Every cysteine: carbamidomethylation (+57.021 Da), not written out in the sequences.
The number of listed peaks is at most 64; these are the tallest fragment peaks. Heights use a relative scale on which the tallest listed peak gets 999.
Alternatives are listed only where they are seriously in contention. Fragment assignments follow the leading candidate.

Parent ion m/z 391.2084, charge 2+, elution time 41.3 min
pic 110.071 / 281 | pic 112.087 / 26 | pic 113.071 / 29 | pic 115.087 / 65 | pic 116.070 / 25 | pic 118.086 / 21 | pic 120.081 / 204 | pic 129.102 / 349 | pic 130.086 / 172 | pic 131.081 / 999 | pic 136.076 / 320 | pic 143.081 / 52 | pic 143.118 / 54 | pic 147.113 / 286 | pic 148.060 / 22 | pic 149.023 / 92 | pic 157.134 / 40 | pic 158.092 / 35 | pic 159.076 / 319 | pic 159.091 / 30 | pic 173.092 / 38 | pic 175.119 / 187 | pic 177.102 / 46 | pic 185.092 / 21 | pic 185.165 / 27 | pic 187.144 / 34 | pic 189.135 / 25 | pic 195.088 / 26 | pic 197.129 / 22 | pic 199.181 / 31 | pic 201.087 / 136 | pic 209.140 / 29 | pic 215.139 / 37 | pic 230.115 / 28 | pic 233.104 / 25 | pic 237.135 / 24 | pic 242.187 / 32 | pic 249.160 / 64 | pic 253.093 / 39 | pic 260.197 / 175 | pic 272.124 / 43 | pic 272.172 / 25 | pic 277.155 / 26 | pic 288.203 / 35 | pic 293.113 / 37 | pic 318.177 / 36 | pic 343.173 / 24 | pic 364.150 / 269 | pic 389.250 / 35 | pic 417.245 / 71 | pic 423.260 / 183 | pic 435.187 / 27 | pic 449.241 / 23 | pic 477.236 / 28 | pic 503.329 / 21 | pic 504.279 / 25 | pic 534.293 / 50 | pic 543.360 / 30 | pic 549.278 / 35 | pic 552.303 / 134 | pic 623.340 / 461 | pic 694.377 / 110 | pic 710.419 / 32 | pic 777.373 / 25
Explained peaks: 115.087 -> AA-CO internal | 129.102 -> y1-H2O+ | 130.086 -> y1-NH3+ | 131.081 -> a2+ | 136.076 -> Imm-Y | 143.081 -> AA internal | 147.113 -> y1+ | 159.076 -> b2+ | 173.092 -> AE-CO internal | 201.087 -> AE internal | 230.115 -> b3+ | 242.187 -> y2-H2O+ | 249.160 -> YL-CO internal | 260.197 -> y2+ | 272.124 -> AAE internal | 277.155 -> YL internal | 293.113 -> EY internal | 364.150 -> AEY internal | 423.260 -> y3+ | 435.187 -> AAEY internal | 477.236 -> AEYL internal | 534.293 -> y4-H2O+ | 552.303 -> y4+ | 623.340 -> y5+ | 694.377 -> y6+
Proposed peptide: SAAEYLK, 0.99
Modifications: none; Formula: C35H56N8O12; Monoisotopic mass: 780.4018 Da; Precursor mass error: +0.6 ppm; Backbone bonds with an ion: 6 of 6; Neutral mass: 780.402 Da; Order not shown by the fragments: none

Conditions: Cleaved with trypsin. How were the spectra acquired? On Orbitrap Exploris 480, using HCD.